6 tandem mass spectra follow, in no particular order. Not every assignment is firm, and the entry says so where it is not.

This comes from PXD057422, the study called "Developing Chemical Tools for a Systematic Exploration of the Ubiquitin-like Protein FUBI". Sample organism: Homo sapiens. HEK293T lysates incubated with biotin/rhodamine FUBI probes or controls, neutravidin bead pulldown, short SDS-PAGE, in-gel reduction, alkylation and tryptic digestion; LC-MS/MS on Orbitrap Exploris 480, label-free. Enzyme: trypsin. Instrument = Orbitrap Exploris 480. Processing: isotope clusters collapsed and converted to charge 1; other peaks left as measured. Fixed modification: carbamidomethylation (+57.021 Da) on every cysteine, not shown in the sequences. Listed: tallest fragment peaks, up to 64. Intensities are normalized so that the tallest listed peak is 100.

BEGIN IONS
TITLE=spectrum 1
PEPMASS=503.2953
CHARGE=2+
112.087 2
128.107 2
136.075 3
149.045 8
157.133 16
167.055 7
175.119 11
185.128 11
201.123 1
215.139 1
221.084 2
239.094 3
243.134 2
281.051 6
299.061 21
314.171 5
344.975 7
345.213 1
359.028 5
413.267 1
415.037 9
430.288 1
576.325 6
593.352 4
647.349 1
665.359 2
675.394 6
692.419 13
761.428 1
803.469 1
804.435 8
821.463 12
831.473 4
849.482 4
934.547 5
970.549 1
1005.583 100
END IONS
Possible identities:
* ALEVYVRR, probability 0.99
Fragment matches: 1005.583 (parent+), 157.133 (a2+), 692.419 (y5+), 821.463 (y6+), 175.119 (y1+), 185.128 (b2+), 804.435 (y6-NH3+), 934.547 (y7+), 314.171 (b3+), 593.352 (y4+), 831.473 (b7+), 136.075 (imm Y), 112.087 (imm R-NH3), 430.288 (y3+), 803.469 (a7+)

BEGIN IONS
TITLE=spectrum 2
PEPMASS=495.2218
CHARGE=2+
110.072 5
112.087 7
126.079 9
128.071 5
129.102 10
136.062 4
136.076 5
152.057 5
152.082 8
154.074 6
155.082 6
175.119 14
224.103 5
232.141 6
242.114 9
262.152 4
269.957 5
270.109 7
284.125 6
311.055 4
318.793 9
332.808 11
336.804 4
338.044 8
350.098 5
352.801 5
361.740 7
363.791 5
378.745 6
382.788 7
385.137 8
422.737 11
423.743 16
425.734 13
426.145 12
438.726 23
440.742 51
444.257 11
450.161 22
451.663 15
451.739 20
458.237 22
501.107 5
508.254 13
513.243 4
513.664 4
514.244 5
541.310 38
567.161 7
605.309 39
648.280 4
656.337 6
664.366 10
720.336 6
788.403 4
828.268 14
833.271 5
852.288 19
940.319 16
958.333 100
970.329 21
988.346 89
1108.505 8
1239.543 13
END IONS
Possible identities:
* [Delta:H(2)C(2)]-ENDPSVM[Oxidation]R, probability 0.40
Fragment matches: 605.309 (y5+), 541.310 (y5-CH4SO+), 175.119 (y1+), 508.254 (y4+), 444.257 (y4-CH4SO+), 242.114 (a2+), 385.137 (b3+), 112.087 (imm R-NH3), 270.109 (b2+), 656.337 (y6-CH4SO+), 720.336 (y6+), 128.071 (a1+)

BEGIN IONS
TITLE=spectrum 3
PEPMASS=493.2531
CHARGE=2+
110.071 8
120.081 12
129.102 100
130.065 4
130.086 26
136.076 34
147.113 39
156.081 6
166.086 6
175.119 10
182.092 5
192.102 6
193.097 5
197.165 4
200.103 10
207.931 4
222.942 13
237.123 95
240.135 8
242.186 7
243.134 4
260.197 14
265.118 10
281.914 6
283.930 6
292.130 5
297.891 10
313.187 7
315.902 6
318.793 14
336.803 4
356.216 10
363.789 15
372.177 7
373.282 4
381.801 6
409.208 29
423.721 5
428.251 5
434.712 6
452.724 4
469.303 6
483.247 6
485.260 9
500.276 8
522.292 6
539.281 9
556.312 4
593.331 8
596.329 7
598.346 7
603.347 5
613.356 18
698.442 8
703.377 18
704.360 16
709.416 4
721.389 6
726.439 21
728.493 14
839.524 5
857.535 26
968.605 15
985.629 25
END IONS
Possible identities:
* TYQAIKDF, probability 0.90
Fragment matches: 237.123 (a2+), 136.076 (imm Y), 409.208 (y3+), 703.377 (y6-H2O+), 704.360 (y6-NH3+), 120.081 (imm F), 265.118 (b2+), 593.331 (y5+), 313.187 (internal QAI), 166.086 (y1+), 522.292 (y4+), 721.389 (y6+), 428.251 (internal AIKD)

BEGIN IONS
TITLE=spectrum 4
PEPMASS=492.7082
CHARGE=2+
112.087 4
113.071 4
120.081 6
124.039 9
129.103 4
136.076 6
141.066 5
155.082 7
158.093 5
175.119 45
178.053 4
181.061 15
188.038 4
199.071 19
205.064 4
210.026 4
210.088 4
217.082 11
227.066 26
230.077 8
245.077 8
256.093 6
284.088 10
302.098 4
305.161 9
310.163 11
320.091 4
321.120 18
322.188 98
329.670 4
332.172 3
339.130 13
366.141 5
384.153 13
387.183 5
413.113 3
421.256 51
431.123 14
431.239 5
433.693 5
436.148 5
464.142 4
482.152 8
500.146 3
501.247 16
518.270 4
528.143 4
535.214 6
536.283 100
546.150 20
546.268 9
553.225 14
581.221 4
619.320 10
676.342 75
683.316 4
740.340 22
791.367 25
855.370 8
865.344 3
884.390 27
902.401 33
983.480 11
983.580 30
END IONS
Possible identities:
* EN[Deamidated]GM[Oxidation]DVFR, probability 0.99
Fragment matches: 536.283 (y4+), 322.188 (y2+), 676.342 (y6-CH4SO+), 421.256 (y3+), 175.119 (y1+), 227.066 (b2-H2O+), 791.367 (y7-CH4SO+), 740.340 (y6+), 546.150 (b5-H2O+), 431.123 (b4-H2O+), 217.082 (a2+), 619.320 (y5-CH4SO+), 284.088 (b3-H2O+), 305.161 (y2-NH3+), 245.077 (b2+), 855.370 (y7+), 120.081 (imm F), 158.093 (y1-NH3+), 320.091 (internal N[Deamidated]GM[Oxidation]), 205.064 (internal GM[Oxidation]), 302.098 (b3+), 683.316 (y5+), 518.270 (y4-H2O+), 112.087 (imm R-NH3)

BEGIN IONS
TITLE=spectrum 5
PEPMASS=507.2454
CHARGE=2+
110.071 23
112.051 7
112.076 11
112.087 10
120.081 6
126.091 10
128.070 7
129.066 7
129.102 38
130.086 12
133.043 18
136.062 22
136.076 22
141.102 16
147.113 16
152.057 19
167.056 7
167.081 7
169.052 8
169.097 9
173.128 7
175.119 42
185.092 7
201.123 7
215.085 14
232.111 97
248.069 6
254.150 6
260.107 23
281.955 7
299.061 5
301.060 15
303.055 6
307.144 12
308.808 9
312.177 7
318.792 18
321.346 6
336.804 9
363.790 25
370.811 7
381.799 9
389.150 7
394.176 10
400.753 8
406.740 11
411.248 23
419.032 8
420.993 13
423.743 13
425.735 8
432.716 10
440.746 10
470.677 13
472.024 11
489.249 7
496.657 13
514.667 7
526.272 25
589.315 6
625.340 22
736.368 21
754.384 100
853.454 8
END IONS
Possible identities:
* CVEVDVHR, probability 0.99
Fragment matches: 754.384 (y6+), 232.111 (a2+), 175.119 (y1+), 526.272 (y4+), 110.071 (imm H), 411.248 (y3+), 260.107 (b2+), 625.340 (y5+), 736.368 (y6-H2O+), 133.043 (a1+), 112.087 (imm R-NH3), 853.454 (y7+), 389.150 (b3+), 312.177 (y2+)

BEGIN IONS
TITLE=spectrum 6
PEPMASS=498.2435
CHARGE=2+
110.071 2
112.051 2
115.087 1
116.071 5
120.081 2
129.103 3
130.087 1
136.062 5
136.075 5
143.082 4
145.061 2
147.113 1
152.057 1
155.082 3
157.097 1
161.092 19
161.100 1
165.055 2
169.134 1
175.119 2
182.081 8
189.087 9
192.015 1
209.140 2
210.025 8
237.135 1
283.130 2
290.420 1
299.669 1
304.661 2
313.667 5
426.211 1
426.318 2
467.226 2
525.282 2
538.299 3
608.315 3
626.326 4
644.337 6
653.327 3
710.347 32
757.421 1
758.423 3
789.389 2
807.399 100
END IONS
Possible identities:
* TSPGDRVTY, probability 0.99
Fragment matches: 807.399 (y7+), 710.347 (y6+), 161.092 (a2+), 189.087 (b2+), 182.081 (y1+), 136.075 (imm Y), 626.326 (internal PGDRVT), 653.327 (y5+), 538.299 (y4+), 155.082 (internal PG), 789.389 (y7-H2O+), 283.130 (y2+), 525.282 (internal PGDRV), 426.211 (internal PGDR)